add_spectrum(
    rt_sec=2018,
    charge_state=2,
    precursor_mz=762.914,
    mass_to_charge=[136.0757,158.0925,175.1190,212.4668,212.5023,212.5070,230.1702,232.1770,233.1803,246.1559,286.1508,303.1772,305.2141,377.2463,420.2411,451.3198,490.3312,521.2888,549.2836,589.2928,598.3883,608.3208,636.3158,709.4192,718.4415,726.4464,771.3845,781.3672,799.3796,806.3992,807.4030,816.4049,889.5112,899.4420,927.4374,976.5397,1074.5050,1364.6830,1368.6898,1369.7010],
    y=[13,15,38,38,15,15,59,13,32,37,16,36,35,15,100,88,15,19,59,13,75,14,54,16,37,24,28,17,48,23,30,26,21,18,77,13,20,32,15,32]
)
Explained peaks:
| m/z | ion |
|---|---|
| 451.3198 | y1 +K[+304.2071] |
| 598.3883 | y2 +F |
| 726.4464 | y3 +Q |
| 889.5112 | y4 +Y |
| 976.5397 | y5 +S |
| 420.2411 | b1 +[+304.2071]-D |
| 549.2836 | b2 +E |
| 636.3158 | b3 +S |
| 799.3796 | b4 +Y |
| 927.4374 | b5 +Q |
| 1074.5050 | b6 +F |
| 709.4192 | y3-NH3 |
| 781.3672 | b4-H2O |
| 521.2888 | a2 |
| 608.3208 | a3 |
| 771.3845 | a4 |
| 899.4420 | a5 |
| 136.0757 | immonium Y |
| 305.2141 | intact tag |
Peptide call: [+304.2071]-DESYQFK[+304.2071]
Assignment confidence: 99%
Calculated mass: 1523.8117 Da
Explained intensity: 57%
Backbone bonds with an ion: 6 of 6
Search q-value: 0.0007
Measured neutral mass: 1523.813 Da

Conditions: Sample source (organism): Rattus norvegicus. Conditions of this sample: material: whole brain. For digestion, trypsin was used. Instrument: Orbitrap Fusion, HCD.